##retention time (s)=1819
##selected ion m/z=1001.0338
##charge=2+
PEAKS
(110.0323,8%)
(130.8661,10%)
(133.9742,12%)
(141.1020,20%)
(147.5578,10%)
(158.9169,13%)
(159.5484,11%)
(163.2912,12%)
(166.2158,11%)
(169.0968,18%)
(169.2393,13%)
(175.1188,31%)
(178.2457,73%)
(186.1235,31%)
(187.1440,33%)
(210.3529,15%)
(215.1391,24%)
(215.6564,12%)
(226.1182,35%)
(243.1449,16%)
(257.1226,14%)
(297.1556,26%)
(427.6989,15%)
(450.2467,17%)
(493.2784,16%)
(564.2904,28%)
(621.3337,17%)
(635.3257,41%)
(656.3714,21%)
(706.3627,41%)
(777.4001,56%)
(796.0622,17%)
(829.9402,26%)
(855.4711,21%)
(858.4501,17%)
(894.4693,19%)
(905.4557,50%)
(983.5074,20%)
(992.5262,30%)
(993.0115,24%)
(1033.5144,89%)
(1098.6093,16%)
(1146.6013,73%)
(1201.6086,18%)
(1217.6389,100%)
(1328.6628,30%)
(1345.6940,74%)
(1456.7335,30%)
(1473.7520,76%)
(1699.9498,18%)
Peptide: TLAGK(+57.02)QQALQQAAANFQR
Certainty: probable
Modifications: carbamidomethylation on K5
Theoretical neutral mass: 2000.0552 Da
Precursor error: -1.1 ppm
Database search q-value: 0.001
What each peak is: 175.1188 -> y1+ | 187.1440 -> a2+ | 215.1391 -> b2+ | 243.1449 -> int GK(+57.02) | 257.1226 -> int QQ | 450.2467 -> y3+ | 564.2904 -> y4+ | 635.3257 -> y5+ | 656.3714 -> b6+ | 706.3627 -> y6+ | 777.4001 -> y7+ | 829.9402 -> y14++ | 855.4711 -> b8+ | 858.4501 -> y15++ | 905.4557 -> y8+ | 992.5262 -> precursor-NH3++ | 1033.5144 -> y9+ | 1146.6013 -> y10+ | 1217.6389 -> y11+ | 1328.6628 -> y12-NH3+ | 1345.6940 -> y12+ | 1456.7335 -> y13-NH3+ | 1473.7520 -> y13+

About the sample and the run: Sample origin: Prevotella intermedia ATCC 25611 = DSM 20706. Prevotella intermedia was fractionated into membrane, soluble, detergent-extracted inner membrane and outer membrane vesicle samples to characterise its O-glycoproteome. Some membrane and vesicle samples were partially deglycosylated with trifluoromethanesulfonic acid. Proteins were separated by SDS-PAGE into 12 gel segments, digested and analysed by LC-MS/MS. Experimental condition: strain: ATCC 25611. The digestion used trypsin. Run on Orbitrap Fusion Lumos.